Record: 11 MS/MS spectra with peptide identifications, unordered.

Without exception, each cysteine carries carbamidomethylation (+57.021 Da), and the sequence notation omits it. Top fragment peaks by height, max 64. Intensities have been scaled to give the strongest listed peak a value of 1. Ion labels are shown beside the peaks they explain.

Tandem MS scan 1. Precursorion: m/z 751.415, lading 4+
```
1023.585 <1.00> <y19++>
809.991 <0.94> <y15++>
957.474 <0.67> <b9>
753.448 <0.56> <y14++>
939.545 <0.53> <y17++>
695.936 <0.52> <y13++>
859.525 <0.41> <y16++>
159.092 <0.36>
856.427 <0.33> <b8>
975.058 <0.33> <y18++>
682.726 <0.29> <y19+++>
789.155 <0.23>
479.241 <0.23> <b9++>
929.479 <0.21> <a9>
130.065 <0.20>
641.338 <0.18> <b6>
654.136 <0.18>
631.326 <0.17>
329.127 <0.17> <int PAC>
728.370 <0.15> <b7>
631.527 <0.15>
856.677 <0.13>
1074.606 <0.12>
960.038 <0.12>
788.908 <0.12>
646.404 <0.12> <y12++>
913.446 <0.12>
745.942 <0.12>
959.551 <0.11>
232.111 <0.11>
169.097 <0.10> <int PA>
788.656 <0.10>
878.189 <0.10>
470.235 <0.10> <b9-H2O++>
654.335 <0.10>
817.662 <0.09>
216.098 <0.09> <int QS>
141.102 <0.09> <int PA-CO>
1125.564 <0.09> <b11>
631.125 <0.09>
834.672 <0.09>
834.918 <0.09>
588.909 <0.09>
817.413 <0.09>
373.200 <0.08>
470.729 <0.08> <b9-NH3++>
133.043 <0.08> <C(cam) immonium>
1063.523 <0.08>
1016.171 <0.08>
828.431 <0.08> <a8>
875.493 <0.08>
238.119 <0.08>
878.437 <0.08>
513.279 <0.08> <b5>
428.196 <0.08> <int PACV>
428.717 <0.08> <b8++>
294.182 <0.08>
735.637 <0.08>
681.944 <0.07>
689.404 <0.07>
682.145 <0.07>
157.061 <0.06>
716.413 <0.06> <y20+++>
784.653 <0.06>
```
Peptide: VARGEQSQTPACVLDVQLPARIAPRAAK 90%

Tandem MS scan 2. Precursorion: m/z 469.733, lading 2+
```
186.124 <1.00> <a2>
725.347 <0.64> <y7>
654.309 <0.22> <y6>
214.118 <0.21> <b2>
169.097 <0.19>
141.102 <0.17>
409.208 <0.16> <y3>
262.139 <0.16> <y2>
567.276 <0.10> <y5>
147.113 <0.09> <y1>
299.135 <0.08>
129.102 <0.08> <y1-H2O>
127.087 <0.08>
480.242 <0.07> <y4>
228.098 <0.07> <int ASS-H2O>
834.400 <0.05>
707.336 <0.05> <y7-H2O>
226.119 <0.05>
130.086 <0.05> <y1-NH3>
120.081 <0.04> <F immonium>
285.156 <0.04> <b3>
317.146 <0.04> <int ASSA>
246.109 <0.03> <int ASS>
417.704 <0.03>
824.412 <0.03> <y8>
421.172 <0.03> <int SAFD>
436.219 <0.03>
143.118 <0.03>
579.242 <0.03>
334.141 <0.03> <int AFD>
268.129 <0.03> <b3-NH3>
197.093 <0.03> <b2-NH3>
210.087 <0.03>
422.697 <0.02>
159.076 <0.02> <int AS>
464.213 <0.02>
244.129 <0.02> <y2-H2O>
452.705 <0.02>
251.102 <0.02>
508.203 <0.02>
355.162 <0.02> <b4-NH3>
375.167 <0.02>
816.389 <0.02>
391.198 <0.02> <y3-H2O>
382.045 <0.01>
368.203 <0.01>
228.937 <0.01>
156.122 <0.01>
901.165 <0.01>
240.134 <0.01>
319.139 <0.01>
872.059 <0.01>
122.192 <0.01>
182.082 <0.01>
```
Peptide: NVASSAFDK 99%

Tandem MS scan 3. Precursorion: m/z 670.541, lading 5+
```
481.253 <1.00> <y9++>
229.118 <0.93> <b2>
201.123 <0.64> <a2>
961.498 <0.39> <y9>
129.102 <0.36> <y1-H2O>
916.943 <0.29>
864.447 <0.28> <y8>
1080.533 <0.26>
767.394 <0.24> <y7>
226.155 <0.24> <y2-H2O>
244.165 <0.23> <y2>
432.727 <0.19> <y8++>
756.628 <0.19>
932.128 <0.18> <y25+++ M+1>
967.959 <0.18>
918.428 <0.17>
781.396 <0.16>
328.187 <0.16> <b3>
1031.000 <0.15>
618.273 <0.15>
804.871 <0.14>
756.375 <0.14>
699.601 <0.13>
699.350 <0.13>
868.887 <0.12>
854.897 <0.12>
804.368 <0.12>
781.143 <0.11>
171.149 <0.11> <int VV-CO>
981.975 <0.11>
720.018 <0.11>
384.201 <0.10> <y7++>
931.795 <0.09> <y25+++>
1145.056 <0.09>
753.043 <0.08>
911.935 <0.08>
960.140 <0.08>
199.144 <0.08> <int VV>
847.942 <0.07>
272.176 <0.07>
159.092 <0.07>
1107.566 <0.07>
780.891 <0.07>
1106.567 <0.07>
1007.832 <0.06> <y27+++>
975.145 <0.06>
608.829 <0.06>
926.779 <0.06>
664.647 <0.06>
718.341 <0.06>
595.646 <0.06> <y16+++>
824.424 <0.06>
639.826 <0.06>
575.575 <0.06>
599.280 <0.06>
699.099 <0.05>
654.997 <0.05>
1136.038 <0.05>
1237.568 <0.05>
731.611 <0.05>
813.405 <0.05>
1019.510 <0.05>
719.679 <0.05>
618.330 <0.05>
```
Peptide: VEVVEPRPPEDTTDSREPEPKPPPPAEEPK 90%

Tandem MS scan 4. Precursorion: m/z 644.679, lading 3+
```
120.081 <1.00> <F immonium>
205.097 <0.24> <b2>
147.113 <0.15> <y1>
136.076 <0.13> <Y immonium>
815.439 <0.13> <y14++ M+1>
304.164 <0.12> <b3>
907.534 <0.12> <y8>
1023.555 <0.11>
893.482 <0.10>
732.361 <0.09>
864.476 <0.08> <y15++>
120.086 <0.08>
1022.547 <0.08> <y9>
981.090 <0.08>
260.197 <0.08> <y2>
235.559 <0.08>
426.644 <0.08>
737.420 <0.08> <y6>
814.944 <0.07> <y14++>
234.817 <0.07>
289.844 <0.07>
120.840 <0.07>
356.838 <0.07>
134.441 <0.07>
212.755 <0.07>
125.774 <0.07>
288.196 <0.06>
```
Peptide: FGVINEHLDGLVQSYLK 90%

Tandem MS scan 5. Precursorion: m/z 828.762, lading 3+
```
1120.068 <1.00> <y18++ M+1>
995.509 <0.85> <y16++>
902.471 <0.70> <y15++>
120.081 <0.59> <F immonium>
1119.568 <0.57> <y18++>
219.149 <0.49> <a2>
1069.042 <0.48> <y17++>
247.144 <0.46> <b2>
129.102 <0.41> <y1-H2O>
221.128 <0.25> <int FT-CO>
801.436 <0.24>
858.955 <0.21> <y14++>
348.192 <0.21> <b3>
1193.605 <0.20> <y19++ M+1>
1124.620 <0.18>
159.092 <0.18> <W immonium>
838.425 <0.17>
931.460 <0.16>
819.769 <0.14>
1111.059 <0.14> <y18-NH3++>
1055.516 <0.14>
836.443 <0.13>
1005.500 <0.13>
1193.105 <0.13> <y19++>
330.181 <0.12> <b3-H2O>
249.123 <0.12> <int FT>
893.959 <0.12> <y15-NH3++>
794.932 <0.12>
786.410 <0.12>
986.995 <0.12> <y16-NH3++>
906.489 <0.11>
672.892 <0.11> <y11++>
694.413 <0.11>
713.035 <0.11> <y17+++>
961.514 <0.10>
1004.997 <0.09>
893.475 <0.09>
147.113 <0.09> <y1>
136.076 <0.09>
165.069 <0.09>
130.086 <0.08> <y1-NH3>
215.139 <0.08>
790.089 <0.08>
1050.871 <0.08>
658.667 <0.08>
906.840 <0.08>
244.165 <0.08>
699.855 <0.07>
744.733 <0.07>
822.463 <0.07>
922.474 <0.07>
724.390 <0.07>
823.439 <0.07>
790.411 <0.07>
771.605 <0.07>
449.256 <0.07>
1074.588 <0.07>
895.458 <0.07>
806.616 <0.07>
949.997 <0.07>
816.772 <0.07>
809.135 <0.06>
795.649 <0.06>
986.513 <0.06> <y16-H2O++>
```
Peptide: VFTFWSENEKPEVRRFGVEK 90%

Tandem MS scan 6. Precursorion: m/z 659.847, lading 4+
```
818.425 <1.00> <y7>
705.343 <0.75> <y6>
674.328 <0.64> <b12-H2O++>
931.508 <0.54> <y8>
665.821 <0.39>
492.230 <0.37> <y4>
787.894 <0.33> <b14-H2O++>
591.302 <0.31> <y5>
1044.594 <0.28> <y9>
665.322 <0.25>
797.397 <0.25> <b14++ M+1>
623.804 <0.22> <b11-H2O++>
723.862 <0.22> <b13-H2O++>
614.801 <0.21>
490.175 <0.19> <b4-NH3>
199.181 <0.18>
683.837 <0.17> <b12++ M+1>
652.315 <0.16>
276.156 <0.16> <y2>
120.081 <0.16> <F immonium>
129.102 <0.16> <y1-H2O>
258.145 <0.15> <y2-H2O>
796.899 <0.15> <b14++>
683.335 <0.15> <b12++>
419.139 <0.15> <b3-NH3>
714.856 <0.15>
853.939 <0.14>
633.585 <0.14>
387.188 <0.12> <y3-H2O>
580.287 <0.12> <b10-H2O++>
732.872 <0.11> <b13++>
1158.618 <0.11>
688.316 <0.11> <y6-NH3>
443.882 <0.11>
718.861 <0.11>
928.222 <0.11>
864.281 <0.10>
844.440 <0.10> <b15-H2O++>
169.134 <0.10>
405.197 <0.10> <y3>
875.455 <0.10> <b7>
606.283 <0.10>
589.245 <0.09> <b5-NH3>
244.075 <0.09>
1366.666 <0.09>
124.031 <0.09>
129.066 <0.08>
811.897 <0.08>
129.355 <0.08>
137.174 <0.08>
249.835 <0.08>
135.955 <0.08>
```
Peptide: QCFAVLRQSSSTVQLLINVSEEK 99%

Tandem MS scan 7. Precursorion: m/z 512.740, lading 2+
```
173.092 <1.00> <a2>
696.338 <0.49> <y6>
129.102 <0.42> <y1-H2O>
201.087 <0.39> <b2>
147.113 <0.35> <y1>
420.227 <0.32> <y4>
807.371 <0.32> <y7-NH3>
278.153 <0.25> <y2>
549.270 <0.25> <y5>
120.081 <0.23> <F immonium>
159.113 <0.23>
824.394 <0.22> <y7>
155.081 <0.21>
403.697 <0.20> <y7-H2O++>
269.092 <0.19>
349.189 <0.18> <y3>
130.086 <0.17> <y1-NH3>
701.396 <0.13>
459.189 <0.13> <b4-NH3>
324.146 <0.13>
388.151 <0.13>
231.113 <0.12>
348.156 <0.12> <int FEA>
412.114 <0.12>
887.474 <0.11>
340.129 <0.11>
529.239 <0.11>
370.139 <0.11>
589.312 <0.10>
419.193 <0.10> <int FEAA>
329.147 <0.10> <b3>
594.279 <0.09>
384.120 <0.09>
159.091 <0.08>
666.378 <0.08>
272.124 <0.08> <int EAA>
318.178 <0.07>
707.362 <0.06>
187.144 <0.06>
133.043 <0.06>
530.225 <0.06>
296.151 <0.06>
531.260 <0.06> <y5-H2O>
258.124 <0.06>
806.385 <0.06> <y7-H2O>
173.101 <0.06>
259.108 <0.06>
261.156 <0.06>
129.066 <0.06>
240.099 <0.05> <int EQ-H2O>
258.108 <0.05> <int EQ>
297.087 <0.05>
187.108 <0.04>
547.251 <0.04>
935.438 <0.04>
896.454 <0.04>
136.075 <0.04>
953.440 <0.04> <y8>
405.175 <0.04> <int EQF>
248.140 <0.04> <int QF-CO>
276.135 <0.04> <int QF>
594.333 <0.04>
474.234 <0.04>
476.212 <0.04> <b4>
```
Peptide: AEQFEAAMK 99%

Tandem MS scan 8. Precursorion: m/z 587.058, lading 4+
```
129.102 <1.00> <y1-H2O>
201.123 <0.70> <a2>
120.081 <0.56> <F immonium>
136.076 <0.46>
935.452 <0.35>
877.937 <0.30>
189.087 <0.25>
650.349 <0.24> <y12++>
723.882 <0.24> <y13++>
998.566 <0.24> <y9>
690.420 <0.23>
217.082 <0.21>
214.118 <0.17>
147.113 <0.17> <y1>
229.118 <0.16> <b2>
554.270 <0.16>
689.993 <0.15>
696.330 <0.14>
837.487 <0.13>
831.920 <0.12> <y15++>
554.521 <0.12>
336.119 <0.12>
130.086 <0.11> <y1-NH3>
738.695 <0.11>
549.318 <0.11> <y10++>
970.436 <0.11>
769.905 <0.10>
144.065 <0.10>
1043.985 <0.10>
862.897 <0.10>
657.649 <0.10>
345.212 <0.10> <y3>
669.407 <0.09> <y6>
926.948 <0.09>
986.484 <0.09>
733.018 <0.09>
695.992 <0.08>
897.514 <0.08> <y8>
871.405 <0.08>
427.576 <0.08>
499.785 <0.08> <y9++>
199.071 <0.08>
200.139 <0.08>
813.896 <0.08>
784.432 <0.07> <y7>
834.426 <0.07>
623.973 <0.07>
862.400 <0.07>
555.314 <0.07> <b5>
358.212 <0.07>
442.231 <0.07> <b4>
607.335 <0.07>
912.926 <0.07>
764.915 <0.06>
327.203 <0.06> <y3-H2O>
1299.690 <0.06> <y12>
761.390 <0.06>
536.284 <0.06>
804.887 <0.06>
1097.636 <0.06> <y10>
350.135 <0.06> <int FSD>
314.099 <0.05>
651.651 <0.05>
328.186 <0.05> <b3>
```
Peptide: DIVNLQSEFSDVTLDRPAPTK 99%

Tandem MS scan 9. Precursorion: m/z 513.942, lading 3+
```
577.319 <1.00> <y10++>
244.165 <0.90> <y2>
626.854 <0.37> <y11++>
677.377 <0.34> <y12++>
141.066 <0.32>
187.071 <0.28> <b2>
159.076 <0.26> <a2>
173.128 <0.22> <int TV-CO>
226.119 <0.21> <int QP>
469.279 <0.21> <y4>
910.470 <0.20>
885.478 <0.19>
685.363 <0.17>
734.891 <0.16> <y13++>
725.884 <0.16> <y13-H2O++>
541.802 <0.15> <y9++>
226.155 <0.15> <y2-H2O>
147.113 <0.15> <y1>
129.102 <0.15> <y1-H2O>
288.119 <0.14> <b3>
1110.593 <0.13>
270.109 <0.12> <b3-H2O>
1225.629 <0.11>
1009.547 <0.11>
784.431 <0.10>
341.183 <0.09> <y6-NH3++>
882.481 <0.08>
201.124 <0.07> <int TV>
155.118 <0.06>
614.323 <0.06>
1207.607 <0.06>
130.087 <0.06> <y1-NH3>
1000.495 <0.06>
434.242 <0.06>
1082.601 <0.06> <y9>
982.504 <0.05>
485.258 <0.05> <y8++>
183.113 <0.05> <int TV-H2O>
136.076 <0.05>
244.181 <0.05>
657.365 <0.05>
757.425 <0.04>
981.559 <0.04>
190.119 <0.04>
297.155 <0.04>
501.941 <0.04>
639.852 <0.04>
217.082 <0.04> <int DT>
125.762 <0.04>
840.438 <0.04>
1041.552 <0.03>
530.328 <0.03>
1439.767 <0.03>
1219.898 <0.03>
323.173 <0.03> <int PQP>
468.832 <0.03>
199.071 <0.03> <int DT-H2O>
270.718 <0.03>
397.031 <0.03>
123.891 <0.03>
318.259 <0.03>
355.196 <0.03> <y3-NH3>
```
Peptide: ADTVALRDTQPQPK 99%

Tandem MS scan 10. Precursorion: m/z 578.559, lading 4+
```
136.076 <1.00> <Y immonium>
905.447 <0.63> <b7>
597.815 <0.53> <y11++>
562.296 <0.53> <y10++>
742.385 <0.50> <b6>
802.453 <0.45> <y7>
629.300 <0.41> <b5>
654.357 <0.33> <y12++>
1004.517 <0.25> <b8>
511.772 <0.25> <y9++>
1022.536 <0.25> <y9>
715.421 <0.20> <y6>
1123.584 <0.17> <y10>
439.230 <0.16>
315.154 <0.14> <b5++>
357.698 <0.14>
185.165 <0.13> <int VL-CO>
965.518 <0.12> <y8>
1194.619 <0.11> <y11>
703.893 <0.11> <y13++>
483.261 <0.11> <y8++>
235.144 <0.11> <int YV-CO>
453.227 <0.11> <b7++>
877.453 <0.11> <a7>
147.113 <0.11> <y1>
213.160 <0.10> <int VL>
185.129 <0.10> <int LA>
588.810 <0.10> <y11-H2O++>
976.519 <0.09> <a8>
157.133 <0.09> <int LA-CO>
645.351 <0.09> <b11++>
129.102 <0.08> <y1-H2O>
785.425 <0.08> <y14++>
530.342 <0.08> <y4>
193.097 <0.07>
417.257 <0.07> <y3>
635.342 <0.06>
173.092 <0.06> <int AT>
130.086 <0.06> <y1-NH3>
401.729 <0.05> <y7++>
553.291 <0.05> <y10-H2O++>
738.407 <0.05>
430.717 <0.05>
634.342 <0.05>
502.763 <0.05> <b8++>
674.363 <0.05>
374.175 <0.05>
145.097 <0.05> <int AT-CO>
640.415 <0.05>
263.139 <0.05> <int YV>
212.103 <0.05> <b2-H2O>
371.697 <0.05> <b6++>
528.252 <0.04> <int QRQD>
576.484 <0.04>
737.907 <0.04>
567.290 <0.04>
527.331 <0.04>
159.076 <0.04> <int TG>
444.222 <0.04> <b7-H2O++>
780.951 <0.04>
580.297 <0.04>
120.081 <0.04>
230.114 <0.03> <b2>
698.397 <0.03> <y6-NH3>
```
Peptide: TQRQDLYVLATGYSGQLRNK 99%

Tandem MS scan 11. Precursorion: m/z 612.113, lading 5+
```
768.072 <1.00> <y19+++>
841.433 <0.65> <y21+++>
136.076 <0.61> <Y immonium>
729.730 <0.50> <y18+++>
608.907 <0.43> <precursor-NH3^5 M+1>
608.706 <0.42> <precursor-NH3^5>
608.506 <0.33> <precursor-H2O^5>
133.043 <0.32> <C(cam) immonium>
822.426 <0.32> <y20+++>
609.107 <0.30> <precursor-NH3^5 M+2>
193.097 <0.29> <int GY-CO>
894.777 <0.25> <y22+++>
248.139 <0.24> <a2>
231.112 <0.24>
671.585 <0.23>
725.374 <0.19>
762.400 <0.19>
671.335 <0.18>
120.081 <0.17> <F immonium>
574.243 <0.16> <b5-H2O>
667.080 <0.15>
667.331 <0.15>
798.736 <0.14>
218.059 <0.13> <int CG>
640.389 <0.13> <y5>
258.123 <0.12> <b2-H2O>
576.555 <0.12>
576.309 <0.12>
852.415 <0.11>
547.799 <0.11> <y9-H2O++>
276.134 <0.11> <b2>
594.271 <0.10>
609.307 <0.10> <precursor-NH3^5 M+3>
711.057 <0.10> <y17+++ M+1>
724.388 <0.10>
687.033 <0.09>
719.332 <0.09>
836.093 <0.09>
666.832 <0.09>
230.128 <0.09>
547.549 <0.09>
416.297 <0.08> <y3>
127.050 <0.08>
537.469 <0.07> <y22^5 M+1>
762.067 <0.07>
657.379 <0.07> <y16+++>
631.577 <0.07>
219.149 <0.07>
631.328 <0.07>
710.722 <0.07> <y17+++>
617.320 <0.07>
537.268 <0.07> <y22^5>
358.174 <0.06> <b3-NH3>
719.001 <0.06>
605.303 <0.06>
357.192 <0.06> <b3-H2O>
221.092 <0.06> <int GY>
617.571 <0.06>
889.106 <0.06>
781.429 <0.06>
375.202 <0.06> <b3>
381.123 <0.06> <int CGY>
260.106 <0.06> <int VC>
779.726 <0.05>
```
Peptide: QFVCGYDGCILRFATRNNLMSHIRK 90%

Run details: Taxonomy: Trichoplusia ni. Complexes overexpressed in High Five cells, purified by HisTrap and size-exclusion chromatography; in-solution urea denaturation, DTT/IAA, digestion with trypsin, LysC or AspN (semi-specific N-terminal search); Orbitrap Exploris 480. Recorded for this sample: strain: High Five cells; material: purified recombinant human UBR4/KCMF1/CALM1 complex with copurified insect proteins; extract: HisTrap affinity and size-exclusion purification. Enzyme used for proteolysis: trypsin. Instrument: Orbitrap Exploris 480 (fragmentation by HCD).